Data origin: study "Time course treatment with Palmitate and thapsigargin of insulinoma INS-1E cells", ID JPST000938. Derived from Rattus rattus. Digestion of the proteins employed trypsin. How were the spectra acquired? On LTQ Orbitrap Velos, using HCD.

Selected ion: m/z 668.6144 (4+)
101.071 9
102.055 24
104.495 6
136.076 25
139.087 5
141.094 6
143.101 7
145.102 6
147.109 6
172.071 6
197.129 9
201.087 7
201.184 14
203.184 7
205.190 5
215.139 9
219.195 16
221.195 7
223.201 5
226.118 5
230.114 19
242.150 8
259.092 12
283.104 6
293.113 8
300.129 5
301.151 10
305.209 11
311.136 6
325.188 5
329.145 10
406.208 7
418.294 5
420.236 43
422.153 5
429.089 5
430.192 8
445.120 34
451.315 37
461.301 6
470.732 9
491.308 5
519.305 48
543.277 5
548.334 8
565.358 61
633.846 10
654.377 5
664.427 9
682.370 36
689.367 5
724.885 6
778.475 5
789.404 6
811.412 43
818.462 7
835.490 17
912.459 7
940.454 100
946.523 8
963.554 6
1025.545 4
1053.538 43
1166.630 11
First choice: (itraq8)-DVYEELLTQAEIQGNVNK(itraq8) - 0.99
Chemical formula: C103[13C]14H191N29[15N]2O39; Monoisotopic mass: 2670.4326 Da; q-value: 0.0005; Protein: IQ motif containing GTPase activating protein 1 (Iqgap1, A0A8I6AJK7); Protein positions: 404-421; Order not shown by the fragments: T8-I12
What each peak is: immonium Q = 101.071 | immonium E = 102.055 | immonium Y = 136.076 | internal-GN = 172.071 | internal-LT-H2O = 197.129 | internal-AE = 201.087 | internal-LT = 215.139 | internal-TQ = 230.114 | internal-IQ = 242.150 | internal-EE = 259.092 | internal-YE = 293.113 | internal-QGN = 300.129 | internal-TQA = 301.151 | intact tag = 305.209 | internal-QAE-H2O = 311.136 | internal-QAE = 329.145 | b1 = 420.236 | internal-YEE = 422.153 | internal-TQAE = 430.192 | y1 = 451.315 | a2 = 491.308 | b2 = 519.305 | y2-NH3 = 548.334 | y2 = 565.358 | a3 = 654.377 | y3 = 664.427 | b3 = 682.370 | y4 = 778.475 | b4 = 811.412 | y5-NH3 = 818.462 | y5 = 835.490 | a5 = 912.459 | b5 = 940.454 | y6-NH3 = 946.523 | y6 = 963.554 | a6 = 1025.545 | b6 = 1053.538 | b7 = 1166.630